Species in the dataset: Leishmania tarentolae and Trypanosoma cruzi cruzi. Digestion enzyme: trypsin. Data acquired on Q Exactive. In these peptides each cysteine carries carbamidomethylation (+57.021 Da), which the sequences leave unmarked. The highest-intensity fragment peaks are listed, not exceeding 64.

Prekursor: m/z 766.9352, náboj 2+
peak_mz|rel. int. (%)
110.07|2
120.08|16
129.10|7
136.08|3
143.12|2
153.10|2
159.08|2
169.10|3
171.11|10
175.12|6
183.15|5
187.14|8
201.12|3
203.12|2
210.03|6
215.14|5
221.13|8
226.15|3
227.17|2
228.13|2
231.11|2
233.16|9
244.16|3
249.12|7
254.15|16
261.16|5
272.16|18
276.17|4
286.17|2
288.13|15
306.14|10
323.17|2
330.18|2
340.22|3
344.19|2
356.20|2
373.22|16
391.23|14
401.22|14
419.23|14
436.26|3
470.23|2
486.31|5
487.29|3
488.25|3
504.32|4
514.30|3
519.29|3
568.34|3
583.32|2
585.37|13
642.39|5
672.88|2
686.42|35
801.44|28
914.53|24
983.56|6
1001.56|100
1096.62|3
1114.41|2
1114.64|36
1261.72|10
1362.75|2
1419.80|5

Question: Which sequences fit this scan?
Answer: IGTFISLDTPLVTR
Confidence in the match: near certain, 99%

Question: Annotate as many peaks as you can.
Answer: immonium F 120.08, a2 143.12, b2-18 153.10, int. GT 159.08, b2 171.11, y1 175.12, int. IS 201.12, int. TF-28 221.13, int. TF-18 231.11, int. FI-28 233.16, a3 244.16, int. TF 249.12, b3-18 254.15, int. FI 261.16, b3 272.16, y2 276.17, int. GTF-18 288.13, int. GTF 306.14, a4 391.23, b4-18 401.22, b4 419.23, b5-18 514.30, y5-17 568.34, y5 585.37, y12-18^2+ 672.88, y6 686.42, y7 801.44, y8 914.53, y9-18 983.56, y9 1001.56, y10-18 1096.62, y10 1114.64, y11 1261.72, y12 1362.75

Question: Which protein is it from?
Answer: Uncharacterized protein (C3747_24g327, A0A2V2X812, Trypanosoma cruzi), residues 169 to 182 (other genes whose proteins hold it: 3).

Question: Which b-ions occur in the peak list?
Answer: b2, b3 and b4.

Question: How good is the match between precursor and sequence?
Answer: The deviation from the calculated m/z of 766.9378 is -3.4 ppm.

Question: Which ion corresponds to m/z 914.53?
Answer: m/z: 914.53 | Ion: y8 | Description: the last 8 residues (LDTPLVTR), charge 1+